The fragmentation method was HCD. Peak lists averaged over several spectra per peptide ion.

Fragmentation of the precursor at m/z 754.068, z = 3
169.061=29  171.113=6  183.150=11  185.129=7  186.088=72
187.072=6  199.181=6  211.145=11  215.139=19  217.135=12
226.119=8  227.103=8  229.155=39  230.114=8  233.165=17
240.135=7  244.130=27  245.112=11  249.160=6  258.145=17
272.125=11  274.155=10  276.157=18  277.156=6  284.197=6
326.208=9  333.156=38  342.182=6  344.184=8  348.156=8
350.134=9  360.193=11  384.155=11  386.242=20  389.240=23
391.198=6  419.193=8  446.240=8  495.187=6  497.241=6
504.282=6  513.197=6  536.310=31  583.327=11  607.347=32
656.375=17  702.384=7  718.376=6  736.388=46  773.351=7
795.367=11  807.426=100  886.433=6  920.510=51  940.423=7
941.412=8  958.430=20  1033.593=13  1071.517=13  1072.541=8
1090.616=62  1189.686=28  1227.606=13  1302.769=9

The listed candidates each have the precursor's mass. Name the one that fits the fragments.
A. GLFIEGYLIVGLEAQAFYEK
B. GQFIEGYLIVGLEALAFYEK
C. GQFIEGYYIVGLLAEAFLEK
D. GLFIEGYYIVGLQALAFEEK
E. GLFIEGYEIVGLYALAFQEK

Candidate C, GQFIEGYYIVGLLAEAFLEK.

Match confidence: 0.99
Fragment assignments: 169.061 (b2-NH3), 171.113 (internal GL), 185.129 (internal LA), 186.088 (b2), 187.072 (internal EG), 249.160 (internal YI-CO), 258.145 (y2-H2O), 272.125 (internal AEA), 276.157 (y2), 277.156 (internal YI), 284.197 (internal GLL), 333.156 (b3), 348.156 (internal EAF), 350.134 (internal EGY), 384.155 (internal GYY), 389.240 (y3), 419.193 (internal AEAF), 446.240 (b4), 497.241 (internal GYYI), 513.197 (internal EGYY), 536.310 (y4), 607.347 (y5), 718.376 (y6-H2O), 736.388 (y6), 795.367 (b7), 807.426 (y7), 920.510 (y8), 940.423 (b8-H2O), 941.412 (b8-NH3), 958.430 (b8), 1033.593 (y9), 1071.517 (b9), 1090.616 (y10), 1189.686 (y11), 1227.606 (b11), 1302.769 (y12)